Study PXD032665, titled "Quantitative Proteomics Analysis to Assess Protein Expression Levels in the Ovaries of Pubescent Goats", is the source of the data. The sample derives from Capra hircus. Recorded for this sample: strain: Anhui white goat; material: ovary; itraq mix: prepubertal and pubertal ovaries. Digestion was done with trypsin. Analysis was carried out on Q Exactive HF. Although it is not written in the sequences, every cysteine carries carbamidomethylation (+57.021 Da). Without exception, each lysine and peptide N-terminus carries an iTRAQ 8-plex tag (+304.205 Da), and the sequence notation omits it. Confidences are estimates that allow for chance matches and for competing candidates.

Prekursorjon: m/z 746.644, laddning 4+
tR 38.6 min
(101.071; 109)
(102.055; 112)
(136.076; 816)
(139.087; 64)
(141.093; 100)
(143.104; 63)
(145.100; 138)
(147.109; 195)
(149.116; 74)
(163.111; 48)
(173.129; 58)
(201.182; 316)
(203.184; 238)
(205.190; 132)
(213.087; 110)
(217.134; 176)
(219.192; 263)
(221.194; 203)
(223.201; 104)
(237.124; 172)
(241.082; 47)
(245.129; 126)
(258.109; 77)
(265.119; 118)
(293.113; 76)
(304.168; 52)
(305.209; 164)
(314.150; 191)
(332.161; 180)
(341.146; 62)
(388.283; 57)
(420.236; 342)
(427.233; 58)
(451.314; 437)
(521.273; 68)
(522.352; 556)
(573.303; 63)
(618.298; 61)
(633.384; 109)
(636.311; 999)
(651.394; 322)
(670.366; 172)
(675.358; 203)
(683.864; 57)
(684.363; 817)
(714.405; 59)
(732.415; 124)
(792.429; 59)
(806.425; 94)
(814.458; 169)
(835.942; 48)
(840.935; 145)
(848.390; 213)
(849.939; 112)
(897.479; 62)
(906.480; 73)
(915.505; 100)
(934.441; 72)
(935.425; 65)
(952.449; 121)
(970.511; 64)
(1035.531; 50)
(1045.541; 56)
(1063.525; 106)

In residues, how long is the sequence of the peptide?
Number of residues: 18.

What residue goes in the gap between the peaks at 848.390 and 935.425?
The observed gap, 87.035, agrees with the residue mass of serine (S), 87.032.

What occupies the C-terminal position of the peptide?
Lysine (K).

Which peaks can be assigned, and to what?
y1 +K: 451.314
y2 +A: 522.352
y3 +E: 651.394
y4 +Y: 814.458
y5 +T: 915.505
b1 +D: 420.236
b3 +TD: 636.311
b5 +PD: 848.390
b6 +S: 935.425
b7(2+) +K: 684.363
b9(2+) +PF: 806.425
b10(2+) +S: 849.939
b11(2+) +L: 906.480
b12(2+) +Q: 970.511
y3-H2O: 633.384
b3-H2O: 618.298
b7-H2O(2+): 675.358
b10-H2O(2+): 840.935
b11-H2O(2+): 897.479
int DP: 213.087
int PF-CO: 217.134
int TY-CO: 237.124
int PF: 245.129
int QE: 258.109
int TY: 265.119
int YE: 293.113
int PFS-H2O: 314.150
int PFS: 332.161
int PFSLQ: 573.303
int PDSK: 732.415
Imm-Q: 101.071
Imm-E: 102.055
Imm-Y: 136.076
tag ion: 305.209

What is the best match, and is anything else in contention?
DTDPDSKPFSLQETYEAK
Estimated probability: 99%

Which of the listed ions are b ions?
b1, b3, b5, b6, b7, b9, b10, b11 and b12.

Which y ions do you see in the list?
y1, y2, y3, y4 and y5.